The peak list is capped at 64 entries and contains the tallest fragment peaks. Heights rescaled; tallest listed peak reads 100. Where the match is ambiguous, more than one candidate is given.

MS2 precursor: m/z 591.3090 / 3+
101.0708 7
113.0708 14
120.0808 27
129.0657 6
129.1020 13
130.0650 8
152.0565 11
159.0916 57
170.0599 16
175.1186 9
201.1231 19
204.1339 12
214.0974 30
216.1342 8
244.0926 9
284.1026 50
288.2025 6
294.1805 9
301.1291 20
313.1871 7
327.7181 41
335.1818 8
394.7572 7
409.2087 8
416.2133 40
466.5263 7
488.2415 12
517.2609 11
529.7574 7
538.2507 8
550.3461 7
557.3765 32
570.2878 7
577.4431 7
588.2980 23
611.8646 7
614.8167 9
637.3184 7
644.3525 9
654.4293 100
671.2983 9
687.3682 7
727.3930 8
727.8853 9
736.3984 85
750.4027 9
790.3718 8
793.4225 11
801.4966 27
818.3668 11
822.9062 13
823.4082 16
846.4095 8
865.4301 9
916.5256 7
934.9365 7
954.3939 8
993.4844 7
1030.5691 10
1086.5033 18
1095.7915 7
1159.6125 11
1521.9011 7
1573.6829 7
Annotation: 175.12: y1 +R | 288.20: y2 +L | 557.38: y5 +GVI | 654.43: y6 +P | 327.72: y6++ | 801.50: y7 +F | 916.53: y8 +D | 1030.57: y9 +N | 1159.61: y10 +E | 644.35: y11++ +K | 736.40: y13++ +PS | 793.42: y14++ +N | 301.13: b2 +WN | 727.39: y13-H2O++ | 727.89: y13-NH3++ | 284.10: b2-NH3 | 954.39: b8-NH3 | 216.13: internal SK | 244.09: internal EN | 313.19: internal PSK | 671.30: internal PSKEND | 120.08: imm(F) | 159.09: imm(W)
Putative peptide: WNPSKENDFPGVILR [99%]
Modifications: none; Chemical formula: C81H122N22O23; Theoretical neutral mass: 1770.9053 Da; Share of listed intensity explained: 55%; Bonds covered: 11 of 14; Stretches of unproven order: P3-S4, G11-I13

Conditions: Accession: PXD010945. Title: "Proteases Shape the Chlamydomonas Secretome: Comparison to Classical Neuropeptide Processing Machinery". The specimen is from Chlamydomonas reinhardtii. Sample conditions: material: soluble secretome of mating gametes; extract: SDS-PAGE gel slice, tryptic digest. Enzyme used for proteolysis: trypsin. Instrument of acquisition: Orbitrap Fusion.